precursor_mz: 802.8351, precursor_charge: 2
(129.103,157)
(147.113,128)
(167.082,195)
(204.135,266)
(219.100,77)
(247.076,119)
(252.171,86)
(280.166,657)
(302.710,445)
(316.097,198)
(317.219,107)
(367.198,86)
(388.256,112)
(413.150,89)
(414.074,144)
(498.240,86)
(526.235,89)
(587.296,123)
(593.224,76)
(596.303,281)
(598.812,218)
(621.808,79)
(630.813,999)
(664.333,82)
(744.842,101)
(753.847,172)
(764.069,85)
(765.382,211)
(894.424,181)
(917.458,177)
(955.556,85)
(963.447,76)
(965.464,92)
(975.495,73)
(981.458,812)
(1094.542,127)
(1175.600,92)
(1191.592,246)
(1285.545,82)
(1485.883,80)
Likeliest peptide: DMS[Phospho]PLSETEM[Oxidation]ALGK - 99%
Chemical formula: C62H106N15O28PS2
Monoisotopic mass: 1603.6511 Da
Matched intensity: 65%
Cleavages seen: 11 of 13
Protein match: Microtubule-associated protein 4 (MAP4, P27816)
Protein's organism: Homo sapiens
What each peak is: 147.113 y_1; 204.135 y_2; 317.219 y_3; 388.256 y_4; 664.333 y_6; 765.382 y_7; 894.424 y_8; 981.458 y_9; 1094.542 y_10; 1191.592 y_11; 596.303 y_11(2+); 247.076 b_2; 414.074 b_3; 129.103 y_1-H2O; 917.458 y_9-CH4SO; 963.447 y_9-H2O; 587.296 y_11-H2O(2+); 630.813 y_12-H3PO4(2+); 316.097 b_3-H3PO4; 413.150 b_4-H3PO4; 526.235 b_5-H3PO4; 753.847 precursor-H3PO4(2+)

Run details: The sample comes from Homo sapiens. Sample conditions: material: brain tissue, perirhinal cortex; clinical group: Alzheimer's disease (Braak stage III-IV); extract: Fe(III)-IMAC phosphopeptide enrichment. For digestion, trypsin was used. Measured on Q Exactive HF (HCD).